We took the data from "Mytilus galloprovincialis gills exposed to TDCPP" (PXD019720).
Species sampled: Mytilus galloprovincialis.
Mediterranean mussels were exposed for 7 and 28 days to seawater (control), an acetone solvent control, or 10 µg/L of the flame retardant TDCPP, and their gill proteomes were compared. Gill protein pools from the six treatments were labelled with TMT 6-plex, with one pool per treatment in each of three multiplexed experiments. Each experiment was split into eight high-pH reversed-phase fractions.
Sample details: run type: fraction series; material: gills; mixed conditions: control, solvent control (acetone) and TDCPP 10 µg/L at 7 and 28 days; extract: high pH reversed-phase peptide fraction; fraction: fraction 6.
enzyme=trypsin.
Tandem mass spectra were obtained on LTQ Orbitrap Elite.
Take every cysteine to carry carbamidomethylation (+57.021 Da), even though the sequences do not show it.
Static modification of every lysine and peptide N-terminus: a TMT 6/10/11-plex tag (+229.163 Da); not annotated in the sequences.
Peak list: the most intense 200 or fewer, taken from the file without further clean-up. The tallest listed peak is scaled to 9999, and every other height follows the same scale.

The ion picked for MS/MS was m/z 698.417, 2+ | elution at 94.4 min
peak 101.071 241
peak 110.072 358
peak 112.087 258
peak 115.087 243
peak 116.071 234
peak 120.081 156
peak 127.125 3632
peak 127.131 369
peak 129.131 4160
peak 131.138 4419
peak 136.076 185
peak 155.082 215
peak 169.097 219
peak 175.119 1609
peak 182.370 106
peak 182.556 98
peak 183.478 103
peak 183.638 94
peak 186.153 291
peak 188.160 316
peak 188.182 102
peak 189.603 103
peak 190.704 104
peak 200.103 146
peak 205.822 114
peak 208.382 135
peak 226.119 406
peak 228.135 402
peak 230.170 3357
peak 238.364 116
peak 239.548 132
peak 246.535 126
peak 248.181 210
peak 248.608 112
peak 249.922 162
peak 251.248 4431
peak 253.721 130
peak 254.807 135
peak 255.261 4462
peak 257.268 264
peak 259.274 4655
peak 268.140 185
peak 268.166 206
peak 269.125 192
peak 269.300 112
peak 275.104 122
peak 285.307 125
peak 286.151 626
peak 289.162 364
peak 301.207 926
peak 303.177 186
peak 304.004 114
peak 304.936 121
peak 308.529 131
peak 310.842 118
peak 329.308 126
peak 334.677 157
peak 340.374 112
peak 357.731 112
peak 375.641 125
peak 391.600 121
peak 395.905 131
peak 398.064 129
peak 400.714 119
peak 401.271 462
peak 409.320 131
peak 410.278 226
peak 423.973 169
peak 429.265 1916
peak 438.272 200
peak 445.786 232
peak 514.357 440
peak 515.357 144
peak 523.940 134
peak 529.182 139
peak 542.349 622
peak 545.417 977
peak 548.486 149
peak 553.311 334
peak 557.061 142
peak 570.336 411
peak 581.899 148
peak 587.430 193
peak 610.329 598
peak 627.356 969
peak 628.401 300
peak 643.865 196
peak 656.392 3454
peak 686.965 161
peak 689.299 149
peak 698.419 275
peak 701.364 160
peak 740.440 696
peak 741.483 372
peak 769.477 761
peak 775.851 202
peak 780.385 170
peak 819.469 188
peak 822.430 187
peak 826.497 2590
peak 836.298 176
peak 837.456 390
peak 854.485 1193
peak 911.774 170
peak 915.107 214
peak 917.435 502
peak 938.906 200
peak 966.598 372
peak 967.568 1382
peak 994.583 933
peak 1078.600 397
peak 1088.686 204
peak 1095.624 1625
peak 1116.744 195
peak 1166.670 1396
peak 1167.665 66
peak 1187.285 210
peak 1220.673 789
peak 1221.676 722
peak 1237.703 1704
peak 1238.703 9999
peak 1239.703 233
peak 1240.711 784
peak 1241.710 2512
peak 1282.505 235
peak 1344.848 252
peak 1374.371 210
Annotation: 101.071 [imm(Q)]; 112.087 [imm(R-NH3)]; 127.125 [tag reporter]; 127.131 [tag reporter]; 129.131 [tag reporter]; 131.138 [tag reporter]; 175.119 [y1]; 226.119 [GPA internal]; 230.170 [intact tag]; 268.166 [IGP internal]; 286.151 [y2-NH3]; 301.207 [b1]; 303.177 [y2]; 401.271 [a2]; 429.265 [b2]; 514.357 [a3]; 515.357 [a3 13C]; 542.349 [b3]; 553.311 [y5-NH3]; 570.336 [y5]; 610.329 [y6-NH3]; 627.356 [y6]; 628.401 [a4]; 656.392 [b4]; 698.419 [parent++]; 740.440 [y7]; 741.483 [a5]; 769.477 [b5]; 826.497 [b6]; 837.456 [y8-NH3]; 854.485 [y8]; 966.598 [a8]; 967.568 [y9]; 994.583 [b8]; 1078.600 [y10-NH3]; 1095.624 [y10]
Proposed peptide: AQINIGPAVQR (prob. 0.99)
Modified residues: only the fixed ones | Molecular formula: C58[13C]4H107N18[15N]O17 | Residues whose order the peaks leave open: P7-A8